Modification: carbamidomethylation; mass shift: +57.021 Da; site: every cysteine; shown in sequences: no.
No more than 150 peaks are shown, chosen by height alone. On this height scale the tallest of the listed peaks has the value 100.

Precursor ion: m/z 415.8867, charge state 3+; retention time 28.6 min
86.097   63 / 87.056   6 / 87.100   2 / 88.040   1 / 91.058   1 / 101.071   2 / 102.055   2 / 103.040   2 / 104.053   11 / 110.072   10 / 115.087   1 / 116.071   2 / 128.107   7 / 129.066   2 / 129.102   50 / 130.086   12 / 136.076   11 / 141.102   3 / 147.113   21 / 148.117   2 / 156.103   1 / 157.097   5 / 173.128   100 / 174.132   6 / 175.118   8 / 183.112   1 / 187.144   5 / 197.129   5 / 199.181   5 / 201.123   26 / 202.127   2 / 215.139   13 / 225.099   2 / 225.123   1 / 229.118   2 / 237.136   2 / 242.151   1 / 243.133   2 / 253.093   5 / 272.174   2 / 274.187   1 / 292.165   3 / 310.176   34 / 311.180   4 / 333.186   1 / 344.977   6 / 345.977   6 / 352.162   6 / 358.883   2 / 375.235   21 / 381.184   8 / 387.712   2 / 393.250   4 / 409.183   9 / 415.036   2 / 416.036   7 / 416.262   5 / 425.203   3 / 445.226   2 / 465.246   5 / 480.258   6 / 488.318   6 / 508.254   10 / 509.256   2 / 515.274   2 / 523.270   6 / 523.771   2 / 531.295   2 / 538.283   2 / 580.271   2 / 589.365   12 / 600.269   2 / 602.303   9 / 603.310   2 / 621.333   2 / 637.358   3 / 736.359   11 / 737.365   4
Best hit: SIGVDHVIDYK
Posterior probability: 0.99
Molecular formula: C56H88N14O18
Theoretical neutral mass: 1244.6401 Da
Precursor mass error: -1.5 ppm
Matched intensity: 65%
Protein: NAD/NADH-dependent eicosanoid dehydrogenase (CCNA_02095, A0A0H3C864)
Residues: 196-206
What each peak is:
86.10,immonium L/I
87.10,immonium L/I isotope
88.04,immonium D
110.07,immonium H
129.10,y1-H2O
130.09,y1-NH3
136.08,immonium Y
147.11,y1
148.12,y1 isotope
157.10,internal GV
173.13,a2
174.13,a2 isotope
183.11,b2-H2O
201.12,b2
202.13,b2 isotope
225.10,internal DH-CO
229.12,internal ID
237.14,internal HV
253.09,internal DH
292.17,y2-H2O
310.18,y2
311.18,y2 isotope
352.16,internal VDH
387.71,y6^2+
409.18,internal GVDH
425.20,y3
445.23,y7^2+
465.25,internal DHVI
523.27,y9^2+
523.77,y9^2+ isotope
538.28,y4
637.36,y5

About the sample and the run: This one is from Caulobacter vibrioides. The sample: strain: NA1000 derivative; material: cells; extract: anti-FLAG co-immunoprecipitation after formaldehyde crosslinking. Digestion of the proteins employed trypsin. Instrument: Q Exactive Plus (fragmentation by HCD).